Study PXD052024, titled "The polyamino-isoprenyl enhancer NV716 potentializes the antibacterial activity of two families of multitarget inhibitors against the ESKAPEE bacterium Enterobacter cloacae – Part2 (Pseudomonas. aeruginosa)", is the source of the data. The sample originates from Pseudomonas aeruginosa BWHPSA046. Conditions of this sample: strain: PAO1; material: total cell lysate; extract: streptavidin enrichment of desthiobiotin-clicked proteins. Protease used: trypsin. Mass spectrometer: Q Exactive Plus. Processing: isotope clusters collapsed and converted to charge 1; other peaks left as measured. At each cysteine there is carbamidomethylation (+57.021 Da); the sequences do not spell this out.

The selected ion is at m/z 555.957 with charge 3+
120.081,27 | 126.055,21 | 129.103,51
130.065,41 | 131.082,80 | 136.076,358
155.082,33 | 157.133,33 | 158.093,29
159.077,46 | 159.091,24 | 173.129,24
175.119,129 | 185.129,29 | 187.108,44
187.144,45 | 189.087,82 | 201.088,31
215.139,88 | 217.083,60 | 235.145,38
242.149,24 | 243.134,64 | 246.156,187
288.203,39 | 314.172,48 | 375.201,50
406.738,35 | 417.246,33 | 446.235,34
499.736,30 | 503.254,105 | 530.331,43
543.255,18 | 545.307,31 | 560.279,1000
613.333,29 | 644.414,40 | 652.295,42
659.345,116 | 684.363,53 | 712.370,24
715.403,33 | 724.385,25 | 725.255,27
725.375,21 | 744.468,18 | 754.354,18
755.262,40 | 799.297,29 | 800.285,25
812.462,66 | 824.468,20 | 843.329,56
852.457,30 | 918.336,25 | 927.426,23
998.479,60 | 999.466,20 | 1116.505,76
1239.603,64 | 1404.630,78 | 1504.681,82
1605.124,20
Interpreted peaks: y1-NH3 = 158.093, y1 = 175.119, a2 = 215.139, b2 = 243.134, b3 = 314.172, y3 = 417.246, y9++ = 499.736, y13++ = 712.370, y6 = 725.375, y8 = 927.426, y11 = 1239.603
Call: LEAILQASDGHNLER [fairly confident]
Elemental formula: C70H116N22O25 | Share of listed intensity explained: 13% | Cleavages seen: 8 of 14 | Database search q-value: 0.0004 | Residues the ladder does not order: L1-E2, L5-Q6, S8-D9, G10-N12, L13-E14